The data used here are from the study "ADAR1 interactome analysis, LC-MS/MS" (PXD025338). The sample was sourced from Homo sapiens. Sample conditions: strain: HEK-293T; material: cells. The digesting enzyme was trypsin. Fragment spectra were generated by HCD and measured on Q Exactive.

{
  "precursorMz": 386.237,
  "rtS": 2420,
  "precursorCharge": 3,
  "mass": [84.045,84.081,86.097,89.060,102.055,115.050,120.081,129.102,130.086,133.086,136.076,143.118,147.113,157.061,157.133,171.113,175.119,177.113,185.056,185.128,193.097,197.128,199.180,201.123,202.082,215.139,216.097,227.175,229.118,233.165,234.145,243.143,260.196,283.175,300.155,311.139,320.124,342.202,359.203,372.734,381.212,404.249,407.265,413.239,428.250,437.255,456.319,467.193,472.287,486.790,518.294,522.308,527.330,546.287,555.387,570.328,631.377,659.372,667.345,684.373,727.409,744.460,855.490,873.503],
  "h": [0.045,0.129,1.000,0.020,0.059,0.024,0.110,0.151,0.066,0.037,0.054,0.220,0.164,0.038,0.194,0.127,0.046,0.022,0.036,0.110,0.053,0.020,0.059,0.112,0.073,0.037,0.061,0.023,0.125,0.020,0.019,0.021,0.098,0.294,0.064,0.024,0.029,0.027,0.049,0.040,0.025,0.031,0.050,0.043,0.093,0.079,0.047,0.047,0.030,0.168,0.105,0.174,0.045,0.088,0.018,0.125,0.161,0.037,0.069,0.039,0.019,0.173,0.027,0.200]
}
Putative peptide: LAVEILNKEK, near certain
PTMs: none
Chemical formula: C52H93N13O16
Monoisotopic mass: 1155.6863 Da
Share of listed intensity explained: 69%
Cleavages seen: 8 of 9
Taxon: Homo sapiens
Stretches of unproven order: K8-E9
Annotation: 147.113 y1 | 404.249 y3 | 518.294 y4 | 631.377 y5 | 744.460 y6 | 372.734 y6^2 | 873.503 y7 | 437.255 y7^2 | 486.790 y8^2 | 522.308 y9^2 | 185.128 b2 | 413.239 b4 | 129.102 y1-H2O | 130.086 y1-NH3 | 855.490 y7-H2O | 428.250 y7-H2O^2 | 157.133 a2 | 143.118 int(AV-CO) | 171.113 int(AV) | 199.180 int(IL-CO) | 201.123 int(VE-CO) | 227.175 int(IL) | 229.118 int(VE) | 243.143 int(NK) | 300.155 int(AVE) | 342.202 int(VEI) | 84.045 imm. E-H2O | 84.081 imm. K-NH3 | 86.097 imm. L/I | 102.055 imm. E